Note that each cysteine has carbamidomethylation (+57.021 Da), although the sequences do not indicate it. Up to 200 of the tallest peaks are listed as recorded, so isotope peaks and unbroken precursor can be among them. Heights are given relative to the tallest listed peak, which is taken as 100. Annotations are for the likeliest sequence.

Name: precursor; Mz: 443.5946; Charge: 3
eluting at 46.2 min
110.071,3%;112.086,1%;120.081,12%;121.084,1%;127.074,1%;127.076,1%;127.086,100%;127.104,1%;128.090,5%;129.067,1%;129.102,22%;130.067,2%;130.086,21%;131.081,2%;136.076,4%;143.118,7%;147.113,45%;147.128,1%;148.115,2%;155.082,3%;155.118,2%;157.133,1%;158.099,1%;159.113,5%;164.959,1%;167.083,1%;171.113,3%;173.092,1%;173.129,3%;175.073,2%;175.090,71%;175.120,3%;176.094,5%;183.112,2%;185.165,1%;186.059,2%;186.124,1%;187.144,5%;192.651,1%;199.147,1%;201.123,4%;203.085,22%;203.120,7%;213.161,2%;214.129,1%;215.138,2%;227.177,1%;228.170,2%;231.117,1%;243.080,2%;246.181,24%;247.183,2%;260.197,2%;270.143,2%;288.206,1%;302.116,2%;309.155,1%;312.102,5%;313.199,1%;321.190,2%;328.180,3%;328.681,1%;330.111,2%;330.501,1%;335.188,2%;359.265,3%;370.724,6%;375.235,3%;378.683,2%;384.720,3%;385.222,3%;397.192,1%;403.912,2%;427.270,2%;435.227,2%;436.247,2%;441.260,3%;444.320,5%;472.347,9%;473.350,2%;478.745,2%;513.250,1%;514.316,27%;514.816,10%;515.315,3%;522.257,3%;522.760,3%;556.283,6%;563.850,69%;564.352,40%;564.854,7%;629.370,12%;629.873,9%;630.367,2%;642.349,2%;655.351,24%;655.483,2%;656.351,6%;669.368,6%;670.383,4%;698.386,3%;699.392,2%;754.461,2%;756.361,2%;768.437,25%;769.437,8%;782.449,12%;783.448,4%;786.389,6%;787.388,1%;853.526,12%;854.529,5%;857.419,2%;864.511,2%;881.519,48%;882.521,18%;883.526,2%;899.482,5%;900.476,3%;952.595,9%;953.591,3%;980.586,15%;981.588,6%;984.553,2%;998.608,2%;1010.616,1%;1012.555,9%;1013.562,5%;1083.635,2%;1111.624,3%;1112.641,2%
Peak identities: y1 147.113, y2 246.181, y3 359.265, y4 472.347, y9++ 514.316, y10++ 563.850, y11++ 629.370, b2 203.085, y1-H2O 129.102, y1-NH3 130.086, y2-H2O 228.170, y8-H2O 952.595, a2 175.090, int. LV-CO 185.165, int. MV-CO 203.120, int. LV 213.161, int. GR 214.129, int. LL 227.177, int. MV 231.117, int. VGR 313.199, imm R-NH3 112.086, y1 iso1 148.115, a2 iso1 176.094, y2 iso1 247.183, y4 iso1 473.350, y9++ iso1 514.816, y9++ iso2 515.315, y10++ iso1 564.352, y10++ iso2 564.854, y11++ iso1 629.873, y8-H2O iso1 953.591
ID: AMVGRLNDLLVK (99%)
Mods: none
Formula: C58H105N17O16S
Backbone bonds with an ion: 7 of 11
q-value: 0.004
Protein's organism: Mus musculus

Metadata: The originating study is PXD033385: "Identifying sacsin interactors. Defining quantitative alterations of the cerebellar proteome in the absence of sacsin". The study's record names Homo sapiens and Mus musculus. Experimental condition: strain: C57BL/6; material: cerebellum; genotype: wild type; extract: whole tissue lysate (8 M urea); method: Orbitrap Exploris 480. Proteolysis was carried out with trypsin. Fragmented by HCD.